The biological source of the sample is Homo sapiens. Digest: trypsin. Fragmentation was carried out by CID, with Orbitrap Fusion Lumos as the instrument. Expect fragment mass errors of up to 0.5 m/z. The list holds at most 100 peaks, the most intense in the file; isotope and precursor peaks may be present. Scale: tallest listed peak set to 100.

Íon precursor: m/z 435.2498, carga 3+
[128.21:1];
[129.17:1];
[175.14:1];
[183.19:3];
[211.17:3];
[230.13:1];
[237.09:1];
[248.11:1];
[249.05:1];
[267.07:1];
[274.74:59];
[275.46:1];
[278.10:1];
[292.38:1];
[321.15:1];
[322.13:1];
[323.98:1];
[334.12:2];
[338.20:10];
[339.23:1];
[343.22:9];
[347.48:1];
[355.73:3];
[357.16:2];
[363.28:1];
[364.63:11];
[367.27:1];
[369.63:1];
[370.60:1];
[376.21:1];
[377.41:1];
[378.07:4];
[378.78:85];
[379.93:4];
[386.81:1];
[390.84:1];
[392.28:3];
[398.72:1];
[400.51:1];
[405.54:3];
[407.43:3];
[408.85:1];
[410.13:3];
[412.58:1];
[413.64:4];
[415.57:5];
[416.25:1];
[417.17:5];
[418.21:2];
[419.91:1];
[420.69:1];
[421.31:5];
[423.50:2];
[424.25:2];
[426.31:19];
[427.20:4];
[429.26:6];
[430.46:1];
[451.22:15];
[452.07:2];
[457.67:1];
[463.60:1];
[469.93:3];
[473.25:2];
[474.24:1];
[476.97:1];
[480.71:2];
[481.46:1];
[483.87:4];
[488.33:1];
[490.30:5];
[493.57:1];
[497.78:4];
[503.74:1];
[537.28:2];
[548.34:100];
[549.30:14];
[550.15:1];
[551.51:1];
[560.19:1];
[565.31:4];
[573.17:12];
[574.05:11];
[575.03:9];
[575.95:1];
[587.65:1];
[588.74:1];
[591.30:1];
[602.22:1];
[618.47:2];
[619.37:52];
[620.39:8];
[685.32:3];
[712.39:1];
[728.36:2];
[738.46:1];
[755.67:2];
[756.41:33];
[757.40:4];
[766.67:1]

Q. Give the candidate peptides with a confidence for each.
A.
* [+229.1629]-LFEHPLYR, 0.99

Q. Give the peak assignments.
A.
338.20 → y2
451.22 → y3
548.34 → y4
274.74 → y4^2+
685.32 → y5
490.30 → b2
619.37 → b3
756.41 → b4
378.78 → b4^2+
483.87 → b6^2+
565.31 → b7^2+
343.22 → b1 or y5^2+
452.07 → y3 13C
549.30 → y4 13C
620.39 → b3 13C
757.40 → b4 13C

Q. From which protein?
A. Extracellular serine/threonine protein kinase FAM20C (FAM20C, Q8IXL6), residues 164 to 171.

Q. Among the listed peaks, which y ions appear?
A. y2, y3, y4 and y5.

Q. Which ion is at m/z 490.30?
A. m/z 490.30 is b2: the first 2 residues (LF), charge 1+.

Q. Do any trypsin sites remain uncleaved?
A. It has none.